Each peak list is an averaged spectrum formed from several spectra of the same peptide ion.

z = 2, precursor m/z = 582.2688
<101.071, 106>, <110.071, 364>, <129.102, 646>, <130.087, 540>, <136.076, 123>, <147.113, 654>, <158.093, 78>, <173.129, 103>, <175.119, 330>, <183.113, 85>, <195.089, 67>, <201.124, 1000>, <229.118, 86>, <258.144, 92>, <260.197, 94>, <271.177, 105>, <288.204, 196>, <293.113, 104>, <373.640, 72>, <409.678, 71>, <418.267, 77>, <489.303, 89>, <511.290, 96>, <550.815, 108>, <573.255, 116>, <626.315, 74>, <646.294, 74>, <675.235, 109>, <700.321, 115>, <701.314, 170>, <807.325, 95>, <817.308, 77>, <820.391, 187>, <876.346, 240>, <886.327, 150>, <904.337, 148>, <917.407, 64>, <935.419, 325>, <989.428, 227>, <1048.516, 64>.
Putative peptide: DIDGHDAASIK + a sodium ion in place of a proton (+21.982 Da) (site open) 99%
Species: Escherichia coli
Peak identities: 201.124 is a2; 147.113 is y1; 129.102 is y1-H2O; 130.087 is y1-NH3; 110.071 is imm H; 935.419 is y9; 876.346 is a9; 820.391 is y8; 886.327 is b9-H2O; 904.337 is b9; 675.235 is b6; 260.197 is y2; 489.303 is y5; 229.118 is b2; 418.267 is y4; 817.308 is b8; 626.315 is y6; 373.640 is b7^2; 195.089 is internal-GH; 917.407 is y9-H2O

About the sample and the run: Species of origin: Escherichia coli. Fragmentation was carried out by HCD.